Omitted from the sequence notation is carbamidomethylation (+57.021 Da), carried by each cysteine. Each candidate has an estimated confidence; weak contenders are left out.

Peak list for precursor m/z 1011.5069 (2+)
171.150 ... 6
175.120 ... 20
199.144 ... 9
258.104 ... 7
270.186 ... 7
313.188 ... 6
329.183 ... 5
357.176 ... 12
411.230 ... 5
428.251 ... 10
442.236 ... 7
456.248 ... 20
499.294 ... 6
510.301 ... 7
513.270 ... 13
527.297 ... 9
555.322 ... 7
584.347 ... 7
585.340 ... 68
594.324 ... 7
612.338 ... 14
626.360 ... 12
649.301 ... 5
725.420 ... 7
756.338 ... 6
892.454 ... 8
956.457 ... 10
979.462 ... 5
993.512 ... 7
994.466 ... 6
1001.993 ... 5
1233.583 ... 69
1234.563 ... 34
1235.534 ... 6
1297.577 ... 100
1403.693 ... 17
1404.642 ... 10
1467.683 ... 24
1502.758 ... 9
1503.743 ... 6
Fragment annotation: {"175.120": "y1 +R", "756.338": "y6", "956.457": "y8 +SI", "1297.577": "y11 +PED", "649.301": "y11^2", "1467.683": "y13 +GI", "199.144": "b2 +VV", "270.186": "b3 +A", "456.248": "b5 +Q[Deamidated]G", "555.322": "b6 +V", "612.338": "b7 +G", "725.420": "b8 +I", "892.454": "y8-CH4SO", "1233.583": "y11-CH4SO", "1403.693": "y13-CH4SO", "1502.758": "y14-CH4SO", "594.324": "b7-H2O", "171.150": "a2", "428.251": "a5", "584.347": "a7", "357.176": "internal VAQ[Deamidated]G"}
Candidate: VVAQ[Deamidated]GVGIPEDSIFTM[Oxidation]ADR
Confidence: 0.98
Other contenders: none
Chemical formula: C87H140N22O31S
Matched intensity: 62%
Cleavages seen: 9 of 18
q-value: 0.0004
Protein's organism: Homo sapiens
Observed mass: 2020.999 Da

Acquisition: Organism: Homo sapiens. The sample: material: kidney biopsy, formalin-fixed paraffin-embedded; clinical group: focal segmental glomerulosclerosis (children). Enzyme used for proteolysis: trypsin. Measured on Q Exactive HF (HCD).